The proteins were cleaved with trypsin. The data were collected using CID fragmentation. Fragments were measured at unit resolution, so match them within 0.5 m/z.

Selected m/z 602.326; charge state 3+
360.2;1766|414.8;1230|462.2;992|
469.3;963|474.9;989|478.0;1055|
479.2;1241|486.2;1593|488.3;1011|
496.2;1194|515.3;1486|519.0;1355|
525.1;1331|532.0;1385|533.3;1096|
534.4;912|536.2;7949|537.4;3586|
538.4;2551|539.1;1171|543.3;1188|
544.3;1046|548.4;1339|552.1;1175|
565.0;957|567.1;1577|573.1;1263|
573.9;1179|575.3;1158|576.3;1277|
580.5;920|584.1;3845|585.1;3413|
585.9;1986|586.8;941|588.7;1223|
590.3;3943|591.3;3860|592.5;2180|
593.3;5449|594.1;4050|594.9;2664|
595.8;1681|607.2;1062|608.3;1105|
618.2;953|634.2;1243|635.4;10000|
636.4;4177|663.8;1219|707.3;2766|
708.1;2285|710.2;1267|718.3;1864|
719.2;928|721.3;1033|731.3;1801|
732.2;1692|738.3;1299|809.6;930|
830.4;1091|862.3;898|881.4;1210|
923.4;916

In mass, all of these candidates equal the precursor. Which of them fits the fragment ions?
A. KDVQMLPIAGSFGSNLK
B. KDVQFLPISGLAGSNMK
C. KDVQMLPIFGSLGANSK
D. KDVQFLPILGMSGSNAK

B, i.e. KDVQFLPISGLAGSNMK. Tally of matched b and y ions: 3 for A, 16 for B, 3 for C and 7 for D.

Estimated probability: 99%
Assignments:
479.2 → y4
536.2 → y5
543.3 → b10(2+)
607.2 → y6
635.4 → b12(2+)
663.8 → b13(2+)
707.3 → b14(2+)
731.3 → b6